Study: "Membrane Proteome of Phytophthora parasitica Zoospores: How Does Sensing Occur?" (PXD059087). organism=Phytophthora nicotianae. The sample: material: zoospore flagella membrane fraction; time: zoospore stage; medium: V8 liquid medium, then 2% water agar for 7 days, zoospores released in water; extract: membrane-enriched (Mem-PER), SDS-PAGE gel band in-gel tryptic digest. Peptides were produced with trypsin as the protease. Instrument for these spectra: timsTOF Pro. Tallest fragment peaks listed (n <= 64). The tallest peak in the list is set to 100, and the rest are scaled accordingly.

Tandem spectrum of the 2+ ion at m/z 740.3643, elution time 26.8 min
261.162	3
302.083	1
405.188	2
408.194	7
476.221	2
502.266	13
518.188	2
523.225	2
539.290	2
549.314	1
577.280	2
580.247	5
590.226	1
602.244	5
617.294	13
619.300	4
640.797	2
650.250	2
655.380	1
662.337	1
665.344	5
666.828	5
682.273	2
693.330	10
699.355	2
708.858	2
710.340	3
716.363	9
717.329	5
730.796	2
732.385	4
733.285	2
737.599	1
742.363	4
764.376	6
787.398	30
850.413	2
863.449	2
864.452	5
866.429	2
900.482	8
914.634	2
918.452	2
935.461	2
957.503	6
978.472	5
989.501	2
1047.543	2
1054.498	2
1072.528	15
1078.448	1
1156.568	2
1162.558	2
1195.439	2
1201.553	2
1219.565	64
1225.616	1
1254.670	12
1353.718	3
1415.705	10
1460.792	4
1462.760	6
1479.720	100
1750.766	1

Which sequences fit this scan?
FIM[+15.9949]N[+0.9840]GIAVDPTER, probability 0.99

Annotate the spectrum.
parent = 1479.720 | y11 = 1219.565 | y7 = 787.398 | y10 = 1072.528 | y4 = 502.266 | y5 = 617.294 | b6 = 693.330 | y6 = 716.363 | y8 = 900.482 | b3 = 408.194 | b7 = 764.376 | y9 = 957.503 | b5 = 580.247 | y12++ = 666.828 | b9 = 978.472 | b2 = 261.162 | b8 = 863.449 | b4 = 523.225 | y11-H2O = 1201.553